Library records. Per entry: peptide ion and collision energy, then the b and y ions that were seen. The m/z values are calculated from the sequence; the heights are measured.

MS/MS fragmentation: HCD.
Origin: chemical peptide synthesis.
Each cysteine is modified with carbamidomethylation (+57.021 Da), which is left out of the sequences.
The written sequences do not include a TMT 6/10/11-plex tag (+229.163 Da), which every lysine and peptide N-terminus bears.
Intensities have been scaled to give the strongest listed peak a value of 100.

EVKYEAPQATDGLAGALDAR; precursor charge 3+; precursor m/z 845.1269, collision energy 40
```text
* 175.119		32.0 y1
* 181.095		3.0 y3^2
* 246.156		100.0 y2
* 359.213		24.0 b1
* 361.183		4.0 y3
* 408.273		9.0 b3^2
* 458.281		14.0 b2
* 474.267		2.0 y4
* 489.805		8.0 b4^2
* 545.304		3.0 y5
* 554.326		37.0 b5^2
* 589.845		18.0 b6^2
* 602.326		8.0 y6
* 638.371		4.0 b7^2
* 673.363		8.0 y7
* 702.400		10.0 b8^2
* 737.919		3.0 b9^2
* 786.447		3.0 y8
* 815.539		8.0 b3
* 843.468		36.0 y9
* 845.956		9.0 b11^2
* 874.467		3.0 b12^2
* 958.495		5.0 y10
* 978.602		5.0 b4
* 1059.543		5.0 y11
* 1107.645		12.0 b5
* 1130.580		6.0 y12
* 1178.682		5.0 b6
* 1258.639		2.0 y13
* 1355.691		6.0 y14
* 1426.729		2.0 y15
* 1555.771		2.0 y16
```

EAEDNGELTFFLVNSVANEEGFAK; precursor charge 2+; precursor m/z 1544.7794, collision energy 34
```text
* 359.213		30.0 b1
* 376.276		63.0 y1
* 447.313		48.0 y2
* 559.292		26.0 b3
* 651.403		83.0 y4
* 674.319		100.0 b4
* 780.445		36.0 y5
* 788.362		22.0 b5
* 974.426		88.0 b7
* 1023.531		39.0 y7
* 1087.510		67.0 b8
* 1094.568		67.0 y8
* 1188.558		26.0 b9
* 1280.668		43.0 y10
* 1335.627		30.0 b10
* 1394.711		82.0 y11
* 1482.695		43.0 b11
* 1493.780		30.0 y12
* 1595.779		46.0 b12
* 1606.864		25.0 y13
* 1694.848		24.0 b13
```

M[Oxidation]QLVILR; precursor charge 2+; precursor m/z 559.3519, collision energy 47
```text
* 175.119		100.0 y1
* 288.203		9.0 y2
* 377.206		4.0 b1
* 401.287		11.0 y3
* 500.355		9.0 y4
* 505.264		12.0 b2
* 613.440		10.0 y5
* 618.348		11.0 b3
* 717.417		7.0 b4
* 741.498		17.0 y6
```

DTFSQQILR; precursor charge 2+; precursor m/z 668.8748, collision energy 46
```text
* 175.119		100.0 y1
* 288.203		16.0 y2
* 345.197		61.0 b1
* 401.287		8.0 y3
* 446.245		70.0 b2
* 529.346		7.0 y4
* 593.313		75.0 b3
* 657.404		6.0 y5
* 680.345		56.0 b4
* 744.436		8.0 y6
* 808.404		40.0 b5
* 891.505		9.0 y7
* 936.462		18.0 b6
* 992.552		24.0 y8
* 1049.547		1.0 b7
```

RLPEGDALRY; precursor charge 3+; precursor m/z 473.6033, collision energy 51
```text
* 182.081		3.0 y1
* 193.639		43.0 b1^2
* 250.181		2.0 b2^2
* 298.708		2.0 b3^2
* 338.182		9.0 y2
* 363.229		11.0 b4^2
* 386.271		16.0 b1
* 391.740		10.0 b5^2
* 449.253		100.0 b6^2
* 451.266		6.0 y3
* 484.772		2.0 b7^2
* 499.355		2.0 b2
* 522.303		24.0 y4
* 637.330		2.0 y5
* 694.352		7.0 y6
* 782.472		2.0 b5
* 823.394		4.0 y7
* 897.499		15.0 b6
* 920.447		2.0 y8
```